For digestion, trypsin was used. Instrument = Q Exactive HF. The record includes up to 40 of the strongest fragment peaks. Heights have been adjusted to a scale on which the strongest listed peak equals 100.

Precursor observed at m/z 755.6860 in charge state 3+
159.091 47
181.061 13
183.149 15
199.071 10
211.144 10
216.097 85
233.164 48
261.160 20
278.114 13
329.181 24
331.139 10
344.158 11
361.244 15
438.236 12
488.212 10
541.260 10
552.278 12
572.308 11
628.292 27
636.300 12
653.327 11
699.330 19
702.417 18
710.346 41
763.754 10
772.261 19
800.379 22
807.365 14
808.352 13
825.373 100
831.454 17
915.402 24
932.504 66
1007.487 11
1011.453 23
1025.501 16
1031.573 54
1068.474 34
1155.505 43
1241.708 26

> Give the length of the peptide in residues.
It has 21 residues.

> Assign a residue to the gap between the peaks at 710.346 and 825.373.
The distance between the peaks is 115.027, which fits the residue mass of asparagine (N) with deamidation, 115.027.

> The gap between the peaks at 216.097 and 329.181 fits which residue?
Delta = 113.084; match: leucine or isoleucine (L/I) (residue mass 113.084).

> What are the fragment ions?
y_8	825.373
b_2	216.097
immonium W	159.091
y_11	1155.505
y_7	710.346
y_10	1068.474
b_3	329.181
y_9	1011.453
y_8-H2O	807.365
y_8-NH3	808.352
y_5	552.278
y_4	438.236
b_6	636.300
y_6	653.327
internal SGW	331.139
b_2-NH3	199.071

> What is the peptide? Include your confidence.
1. SQIYSGPYTLSGWN[+0.9840]GTNGSFK: 99%

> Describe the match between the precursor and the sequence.
Calculated m/z: 755.6868; error: -1.1 ppm.

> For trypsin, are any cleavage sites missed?
No.

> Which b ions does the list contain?
b2, b3 and b6.

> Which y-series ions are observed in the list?
y4, y5, y6, y7, y8, y9, y10 and y11.